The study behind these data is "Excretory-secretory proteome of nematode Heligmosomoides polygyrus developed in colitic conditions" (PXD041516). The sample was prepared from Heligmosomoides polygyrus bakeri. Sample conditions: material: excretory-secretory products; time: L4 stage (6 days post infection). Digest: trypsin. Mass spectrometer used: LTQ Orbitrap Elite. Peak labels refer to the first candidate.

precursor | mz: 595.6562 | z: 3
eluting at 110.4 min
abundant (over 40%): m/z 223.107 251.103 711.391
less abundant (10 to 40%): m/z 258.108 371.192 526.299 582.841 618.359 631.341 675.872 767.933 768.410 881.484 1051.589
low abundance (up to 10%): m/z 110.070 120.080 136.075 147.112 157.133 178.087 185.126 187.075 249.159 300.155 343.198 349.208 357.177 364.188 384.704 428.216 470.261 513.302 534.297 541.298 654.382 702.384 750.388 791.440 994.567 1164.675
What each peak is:
| m/z | ion |
|---|---|
| 110.070 | immonium H |
| 136.075 | immonium Y |
| 147.112 | y1 |
| 223.107 | a2 |
| 251.103 | b2 |
| 258.108 | int ADA |
| 300.155 | int IAD |
| 349.208 | y3 |
| 357.177 | int DAIG |
| 364.188 | b3 |
| 371.192 | int IADA |
| 384.704 | y7²⁺ |
| 526.299 | y10²⁺ |
| 582.841 | y11²⁺ |
| 618.359 | y12²⁺ |
| 631.341 | y6 |
| 675.872 | y13²⁺ |
| 702.384 | y14-H2O²⁺ |
| 711.391 | y14²⁺ |
| 750.388 | y7-H2O |
| 767.933 | y15²⁺ |
| 881.484 | y8 |
| 994.567 | y9 |
| 1051.589 | y10 |
| 1164.675 | y11 |
Matches:
1. SYIADAIGILHPNATTK | 99%
Modified residues: none | Formula: C80H129N21O25 | Monoisotopic mass: 1783.9468 Da | Precursor mass error: -0.0 ppm | Intensity explained: 85% | Cleavages seen: 12 of 16 | Organism: Heligmosomoides polygyrus | Neutral mass: 1783.947 Da